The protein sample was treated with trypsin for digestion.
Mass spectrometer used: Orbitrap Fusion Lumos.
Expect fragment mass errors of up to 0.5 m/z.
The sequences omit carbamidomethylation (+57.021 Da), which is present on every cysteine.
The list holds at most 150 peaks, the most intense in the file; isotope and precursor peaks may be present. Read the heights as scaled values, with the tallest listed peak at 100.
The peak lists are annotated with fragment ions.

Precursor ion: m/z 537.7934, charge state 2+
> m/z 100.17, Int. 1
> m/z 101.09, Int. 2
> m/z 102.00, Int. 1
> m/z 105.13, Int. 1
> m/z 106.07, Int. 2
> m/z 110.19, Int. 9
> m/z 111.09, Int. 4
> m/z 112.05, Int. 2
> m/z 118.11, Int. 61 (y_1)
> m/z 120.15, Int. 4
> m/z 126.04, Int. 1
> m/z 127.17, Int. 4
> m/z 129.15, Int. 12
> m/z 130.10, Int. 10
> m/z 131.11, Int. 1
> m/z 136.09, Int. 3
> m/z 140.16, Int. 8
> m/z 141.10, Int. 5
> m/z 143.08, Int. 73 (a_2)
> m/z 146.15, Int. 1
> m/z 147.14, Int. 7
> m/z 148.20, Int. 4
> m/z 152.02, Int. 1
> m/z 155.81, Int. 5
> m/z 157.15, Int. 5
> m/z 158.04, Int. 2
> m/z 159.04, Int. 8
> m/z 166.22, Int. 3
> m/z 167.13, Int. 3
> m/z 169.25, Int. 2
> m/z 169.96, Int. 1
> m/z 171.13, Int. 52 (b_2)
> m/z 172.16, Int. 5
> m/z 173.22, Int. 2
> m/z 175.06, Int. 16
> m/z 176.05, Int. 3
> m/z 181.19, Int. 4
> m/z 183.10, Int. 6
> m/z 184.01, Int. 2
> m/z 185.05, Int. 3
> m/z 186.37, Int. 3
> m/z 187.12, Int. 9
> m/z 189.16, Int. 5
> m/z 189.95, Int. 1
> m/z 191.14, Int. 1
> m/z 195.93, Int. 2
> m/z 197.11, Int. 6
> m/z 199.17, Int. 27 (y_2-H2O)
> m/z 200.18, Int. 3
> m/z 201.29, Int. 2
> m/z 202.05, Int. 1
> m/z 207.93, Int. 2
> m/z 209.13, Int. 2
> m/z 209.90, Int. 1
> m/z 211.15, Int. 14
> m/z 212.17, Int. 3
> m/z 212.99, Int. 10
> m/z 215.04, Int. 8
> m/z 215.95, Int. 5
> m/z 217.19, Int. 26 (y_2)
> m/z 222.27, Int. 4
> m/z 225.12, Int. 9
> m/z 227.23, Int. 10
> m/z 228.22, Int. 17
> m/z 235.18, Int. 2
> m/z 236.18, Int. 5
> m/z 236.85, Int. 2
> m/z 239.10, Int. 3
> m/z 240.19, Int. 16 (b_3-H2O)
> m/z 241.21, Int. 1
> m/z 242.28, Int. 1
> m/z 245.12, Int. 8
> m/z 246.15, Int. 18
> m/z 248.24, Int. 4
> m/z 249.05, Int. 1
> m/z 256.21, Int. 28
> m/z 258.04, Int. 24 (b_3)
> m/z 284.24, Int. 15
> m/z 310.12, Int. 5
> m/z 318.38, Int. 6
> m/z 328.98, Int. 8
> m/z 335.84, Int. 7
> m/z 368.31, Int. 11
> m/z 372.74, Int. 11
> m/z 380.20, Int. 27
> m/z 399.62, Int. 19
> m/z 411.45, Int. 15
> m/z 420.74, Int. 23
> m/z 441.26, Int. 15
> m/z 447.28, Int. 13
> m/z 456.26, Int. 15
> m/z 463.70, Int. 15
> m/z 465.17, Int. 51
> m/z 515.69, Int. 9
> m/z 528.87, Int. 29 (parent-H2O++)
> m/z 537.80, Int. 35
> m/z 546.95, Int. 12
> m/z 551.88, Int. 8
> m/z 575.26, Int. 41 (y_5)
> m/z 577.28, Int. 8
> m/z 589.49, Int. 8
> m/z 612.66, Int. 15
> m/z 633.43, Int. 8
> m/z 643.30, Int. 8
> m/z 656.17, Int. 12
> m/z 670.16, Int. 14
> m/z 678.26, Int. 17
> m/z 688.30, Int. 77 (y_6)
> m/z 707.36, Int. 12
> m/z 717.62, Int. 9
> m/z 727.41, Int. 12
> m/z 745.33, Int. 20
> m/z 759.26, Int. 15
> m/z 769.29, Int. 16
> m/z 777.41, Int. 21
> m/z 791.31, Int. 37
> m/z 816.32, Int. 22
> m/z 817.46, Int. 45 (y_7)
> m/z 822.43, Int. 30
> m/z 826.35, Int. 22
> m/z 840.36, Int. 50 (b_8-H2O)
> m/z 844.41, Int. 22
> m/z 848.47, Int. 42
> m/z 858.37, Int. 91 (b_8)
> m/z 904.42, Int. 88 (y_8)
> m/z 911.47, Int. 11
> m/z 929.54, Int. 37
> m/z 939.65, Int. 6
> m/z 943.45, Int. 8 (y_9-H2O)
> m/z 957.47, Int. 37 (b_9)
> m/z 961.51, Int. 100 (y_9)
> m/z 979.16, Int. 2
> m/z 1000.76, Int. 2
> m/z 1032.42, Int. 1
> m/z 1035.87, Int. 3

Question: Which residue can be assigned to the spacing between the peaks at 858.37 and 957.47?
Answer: The interval measures 99.10 and matches valine (V), residue mass 99.07.

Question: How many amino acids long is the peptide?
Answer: 10 amino acid residues.

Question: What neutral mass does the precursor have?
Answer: The m/z less the proton mass (1.00728), all multiplied by 2, is 1073.572 Da.

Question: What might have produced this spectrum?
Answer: LGSEIRDSVV [99%]

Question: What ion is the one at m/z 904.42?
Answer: The ion observed at m/z 904.42 is y_8. It represents the last 8 residues (SEIRDSVV), charge 1+.